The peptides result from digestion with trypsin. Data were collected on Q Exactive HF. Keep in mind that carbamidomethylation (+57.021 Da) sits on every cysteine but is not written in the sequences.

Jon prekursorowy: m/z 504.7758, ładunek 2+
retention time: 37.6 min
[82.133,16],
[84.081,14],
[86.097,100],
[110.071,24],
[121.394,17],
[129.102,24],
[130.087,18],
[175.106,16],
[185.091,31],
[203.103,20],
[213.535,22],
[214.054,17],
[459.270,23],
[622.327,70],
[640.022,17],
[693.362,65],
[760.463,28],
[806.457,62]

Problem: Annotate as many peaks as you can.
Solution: 86.097 -> Imm-L/I, 175.106 -> a2, 185.091 -> b2-H2O, 203.103 -> b2, 459.270 -> y4, 622.327 -> y5, 693.362 -> y6, 806.457 -> y7

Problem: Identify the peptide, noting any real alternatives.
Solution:
1) TTLAYGVQR - confident

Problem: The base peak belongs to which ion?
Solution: The peak at m/z 86.097 is Imm-L/I: the immonium ion of leucine or isoleucine.

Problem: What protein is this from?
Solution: ABC transporter ATP-binding protein (NMQ05_01790, A0ACD4B7H5, Microbacterium maritypicum), residues 48 to 56.